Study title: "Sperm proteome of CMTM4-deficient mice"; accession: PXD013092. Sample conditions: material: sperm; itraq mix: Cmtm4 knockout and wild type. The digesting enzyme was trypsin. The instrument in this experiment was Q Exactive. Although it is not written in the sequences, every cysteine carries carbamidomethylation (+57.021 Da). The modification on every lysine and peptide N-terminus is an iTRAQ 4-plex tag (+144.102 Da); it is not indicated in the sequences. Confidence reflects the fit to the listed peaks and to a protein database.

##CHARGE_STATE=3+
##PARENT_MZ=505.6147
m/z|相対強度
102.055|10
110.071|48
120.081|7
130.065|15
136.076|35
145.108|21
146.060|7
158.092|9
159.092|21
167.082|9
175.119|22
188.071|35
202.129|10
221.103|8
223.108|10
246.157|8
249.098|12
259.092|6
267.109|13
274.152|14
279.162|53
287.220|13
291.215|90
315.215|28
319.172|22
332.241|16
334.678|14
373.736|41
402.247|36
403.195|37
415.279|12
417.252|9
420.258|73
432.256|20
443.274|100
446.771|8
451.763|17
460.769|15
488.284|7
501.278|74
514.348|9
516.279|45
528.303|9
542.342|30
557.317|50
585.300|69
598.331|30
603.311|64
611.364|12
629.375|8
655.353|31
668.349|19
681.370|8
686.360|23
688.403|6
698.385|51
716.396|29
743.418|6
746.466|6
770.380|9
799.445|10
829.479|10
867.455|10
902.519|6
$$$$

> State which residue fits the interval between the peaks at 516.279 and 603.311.
With a residue mass of 87.032, serine (S) matches the gap of 87.032.

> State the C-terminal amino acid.
It is lysine (K).

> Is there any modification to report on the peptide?
No, there is none to report.

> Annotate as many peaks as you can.
y1 at 291.215 | y2 at 420.258 | y3 at 557.317 | y3^2 at 279.162 | y4 at 686.360 | y5 at 799.445 | b1 at 274.152 | b2 at 403.195 | b3 at 516.279 | b4 at 603.311 | b5 at 716.396 | b6 at 829.479 | y2-H2O at 402.247 | y4-H2O at 668.349 | y4-H2O^2 at 334.678 | b4-H2O at 585.300 | b5-H2O at 698.385 | a1 at 246.157 | a3 at 488.284 | a5 at 688.403 | int(EH-H2O) at 249.098 | int(EH) at 267.109 | immonium E at 102.055 | immonium H at 110.071 | whole tag at 145.108

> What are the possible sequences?
EEISLLEHEK
Reliability: 0.99

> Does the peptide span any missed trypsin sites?
None present.

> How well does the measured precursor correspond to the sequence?
By calculation the m/z is 505.6150, which means an error of -0.6 ppm.

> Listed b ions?
b1, b2, b3, b4, b5 and b6.